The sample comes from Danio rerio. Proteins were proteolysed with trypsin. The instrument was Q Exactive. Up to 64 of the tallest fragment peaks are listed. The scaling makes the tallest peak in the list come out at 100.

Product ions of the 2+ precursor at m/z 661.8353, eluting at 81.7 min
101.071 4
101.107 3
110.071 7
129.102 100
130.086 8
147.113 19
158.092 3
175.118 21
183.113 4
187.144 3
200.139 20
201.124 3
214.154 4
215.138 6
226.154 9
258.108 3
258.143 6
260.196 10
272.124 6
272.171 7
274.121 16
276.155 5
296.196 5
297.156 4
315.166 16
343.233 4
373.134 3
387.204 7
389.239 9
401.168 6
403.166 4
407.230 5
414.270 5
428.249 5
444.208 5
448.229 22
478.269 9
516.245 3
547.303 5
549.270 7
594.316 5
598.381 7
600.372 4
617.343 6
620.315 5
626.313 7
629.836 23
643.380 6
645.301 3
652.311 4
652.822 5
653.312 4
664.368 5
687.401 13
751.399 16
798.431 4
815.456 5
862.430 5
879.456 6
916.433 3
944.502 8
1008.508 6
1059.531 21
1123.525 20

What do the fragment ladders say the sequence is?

The uncharged mass of the precursor at m/z 661.8353 (2+) is 1321.656 Da.

y series, reading in from the C-terminus, initial value water plus a proton (19.018):
y1 147.113: +128.095 = K
y2 260.196: +113.083 = L/I
y3 407.230: +147.034 = M(+15.99)
y4 478.269: +71.039 = A
y 664.368: +186.099 = a gap that may be W, or S + V (this step gives no order)
y 751.399: +87.031 = S
y 879.456: +128.057 = Q
y 1008.508: +129.052 = E
y 1123.525: +115.017 = D
The gap from the last y ion to the whole peptide (MH+) is 199.14, which corresponds to a gap that may be A + K (this step gives no order)

b fragments, read from the N-terminus, starting with one proton (1.007):
b2 200.139: +199.132 = a gap that may be A + K (this step gives no order)
b3 315.166: +115.027 = D
b4 444.208: +129.042 = E
b 916.433: +472.225 = a gap (residues unknown)
Step from the final b ion to the whole peptide (MH+ - H2O): 388.22 = a gap (residues unknown)

Reading, N- to C-terminus: {199.132}DEQS{186.099}AM[Oxidation]LK (unresolved stretches are given as masses). Mass does not tell L from I, so L stands for either.

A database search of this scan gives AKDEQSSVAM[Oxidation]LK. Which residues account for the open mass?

199.132: AK, 199.132 by calculation
186.099: SV, 186.100 by calculation
Peptide mass: 1321.655 Da (calculated).

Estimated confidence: 0.99
Identified fragments: 129.102 [y1-H2O], 629.836 [precursor-CH4SO^2], 1059.531 [y10-CH4SO], 1123.525 [y10], 200.139 [b2], 147.113 [y1], 751.399 [y7], 315.166 [b3], 687.401 [y7-CH4SO], 260.196 [y2], 478.269 [y4], 130.086 [y1-NH3], 944.502 [y9-CH4SO], 626.313 [y11^2], 1008.508 [y9], 879.456 [y8], 258.143 [int SVA], 594.316 [y11-CH4SO^2], 407.230 [y3], 414.270 [y4-CH4SO], 664.368 [y6], 444.208 [b4], 652.822 [precursor-H2O^2], 862.430 [y8-NH3], 815.456 [y8-CH4SO], 343.233 [y3-CH4SO], 101.071 [imm Q], 183.113 [b2-NH3], 600.372 [y6-CH4SO], 297.156 [b3-H2O], 916.433 [b9], 373.134 [int DEQ], 101.107 [imm K]